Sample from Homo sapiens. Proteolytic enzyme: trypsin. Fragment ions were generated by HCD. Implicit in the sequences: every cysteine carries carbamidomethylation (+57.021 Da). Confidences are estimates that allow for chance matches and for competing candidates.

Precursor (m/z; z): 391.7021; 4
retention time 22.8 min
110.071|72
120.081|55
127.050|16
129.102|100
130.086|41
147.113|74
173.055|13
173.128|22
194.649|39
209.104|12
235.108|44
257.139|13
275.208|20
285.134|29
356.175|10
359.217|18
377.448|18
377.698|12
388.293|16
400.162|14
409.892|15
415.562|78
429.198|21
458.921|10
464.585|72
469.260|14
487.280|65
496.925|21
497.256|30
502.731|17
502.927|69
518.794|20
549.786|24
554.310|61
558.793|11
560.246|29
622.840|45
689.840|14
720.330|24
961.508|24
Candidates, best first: {"GN[Deamidated]FHAVYRDDLKK": 0.98}
Monoisotopic mass: 1562.7841 Da
Bond coverage: 9 of 12
Source protein: Protein S100-A8 (S100A8, P05109)
Protein's organism: Homo sapiens
Measured neutral mass: 1562.779 Da
Order not fixed by the main ion series: Y7-D10
Annotation:
147.113: y1
275.208: y2
388.293: y3
194.649: y3++
469.260: y7++
518.794: y8++
554.310: y9++
622.840: y10++
415.562: y10+++
464.585: y11+++
502.927: y12+++
377.448: y12++++
173.055: b2
129.102: y1-H2O
130.086: y1-NH3
209.104: HA internal
257.139: FH-CO internal
285.134: FH internal
400.162: N[Deamidated]FH internal
110.071: Imm-H
120.081: Imm-F
377.698: y12++++ iso1